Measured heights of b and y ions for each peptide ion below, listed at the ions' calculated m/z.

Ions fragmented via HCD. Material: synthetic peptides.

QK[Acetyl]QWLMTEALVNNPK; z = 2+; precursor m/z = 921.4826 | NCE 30
147.113 [3] (y1)
244.166 [41] (y2)
299.171 [76] (b2)
358.208 [22] (y3)
427.230 [41] (b3)
472.251 [45] (y4)
571.320 [29] (y5)
613.309 [14] (b4)
684.404 [19] (y6)
708.371 [11] (y12(2+))
726.393 [12] (b5)
755.441 [29] (y7)
857.434 [8] (b6)
884.484 [28] (y8)
958.482 [2] (b7)
985.531 [71] (y9)
1116.572 [100] (y10)
1229.656 [56] (y11)
1415.735 [39] (y12)
1543.794 [22] (y13)

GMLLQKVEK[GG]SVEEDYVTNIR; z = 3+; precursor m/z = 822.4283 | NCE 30
175.119 [26] (y1)
189.069 [41] (b2)
288.203 [7] (y2)
302.153 [72] (b3)
402.246 [16] (y3)
415.237 [20] (b4)
503.294 [52] (y4)
543.296 [11] (b5)
571.324 [7] (b9(2+))
602.362 [42] (y5)
664.374 [8] (b11(2+))
765.425 [71] (y6)
770.459 [19] (b7)
783.892 [9] (y12(2+))
850.930 [12] (b14(2+))
880.452 [71] (y7)
899.502 [23] (b8)
961.995 [35] (y15(2+))
1009.495 [78] (y8)
1026.024 [23] (y16(2+))
1082.566 [26] (y17(2+))
1138.537 [100] (y9)
1139.108 [13] (y18(2+))
1237.606 [20] (y10)
1324.638 [14] (y11)

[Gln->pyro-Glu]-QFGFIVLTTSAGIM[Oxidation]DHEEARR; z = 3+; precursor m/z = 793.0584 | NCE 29
175.119 [6] (y1)
259.108 [3] (b2)
316.129 [3] (b3)
399.204 [4] (y6(2+))
402.257 [2] (y3)
463.198 [59] (b4)
531.300 [2] (y4)
576.282 [37] (b5)
615.288 [6] (y10(2+))
650.807 [5] (y11(2+))
675.350 [14] (b6)
694.323 [8] (y12(2+))
744.847 [21] (y13(2+))
788.434 [2] (b7)
795.370 [55] (y14(2+))
797.401 [17] (y6)
851.912 [100] (y15(2+))
889.482 [2] (b8)
901.447 [99] (y16(2+))
957.989 [32] (y17(2+))

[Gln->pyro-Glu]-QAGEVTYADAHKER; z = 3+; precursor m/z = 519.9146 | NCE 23
183.076 [4] (b2)
320.680 [2] (y5(2+))
369.140 [23] (b4)
378.193 [2] (y6(2+))
413.712 [9] (y7(2+))
468.209 [6] (b5)
495.244 [26] (y8(2+))
545.767 [100] (y9(2+))
569.257 [3] (b6)
595.302 [69] (y10(2+))
659.823 [2] (y11(2+))
688.334 [4] (y12(2+))
826.417 [1] (y7)